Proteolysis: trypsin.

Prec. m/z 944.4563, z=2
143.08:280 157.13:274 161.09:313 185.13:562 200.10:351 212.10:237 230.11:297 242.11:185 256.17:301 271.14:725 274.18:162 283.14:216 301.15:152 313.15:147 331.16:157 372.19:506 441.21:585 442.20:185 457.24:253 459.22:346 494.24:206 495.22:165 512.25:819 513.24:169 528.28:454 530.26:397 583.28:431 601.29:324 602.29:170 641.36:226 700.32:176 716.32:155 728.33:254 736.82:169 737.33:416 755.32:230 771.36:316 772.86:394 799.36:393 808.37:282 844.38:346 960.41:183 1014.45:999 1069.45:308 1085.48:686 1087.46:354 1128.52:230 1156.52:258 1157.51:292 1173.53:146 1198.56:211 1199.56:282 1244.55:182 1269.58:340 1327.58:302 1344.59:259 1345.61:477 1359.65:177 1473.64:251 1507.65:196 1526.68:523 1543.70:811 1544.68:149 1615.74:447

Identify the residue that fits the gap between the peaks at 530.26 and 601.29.
It works out to 71.03, which fits alanine (A) (residue mass 71.04).

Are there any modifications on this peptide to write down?
Negative.

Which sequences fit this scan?
AAQTSAADQDQKEQAAIAA - secure, 99%

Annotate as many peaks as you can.
b6-H2O at 512.25, b15 at 1543.70, b3 at 271.14, b5-H2O at 441.21, internal AI at 185.13, b15-NH3 at 1526.68, b4 at 372.19, b7-H2O at 583.28, b6 at 530.26, b16-NH3^2+ at 799.36, b11 at 1087.46, internal AQ at 200.10, b5 at 459.22, b9 at 844.38, b7 at 601.29, y2 at 161.09, b11-H2O at 1069.45, b13-NH3 at 1327.58, y3-H2O at 256.17, internal QT at 230.11, b2 at 143.08, internal AI-CO at 157.13, b13 at 1344.59, b14-NH3^2+ at 728.33, internal KEQA at 457.24, internal QT-H2O at 212.10, internal AQT-H2O at 283.14, b14^2+ at 736.82, y3 at 274.18, internal TSAA at 331.16, b8 at 716.32, internal AQT at 301.15

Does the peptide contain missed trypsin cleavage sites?
The sequence shows 1: after K12.

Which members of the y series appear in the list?
y2 and y3.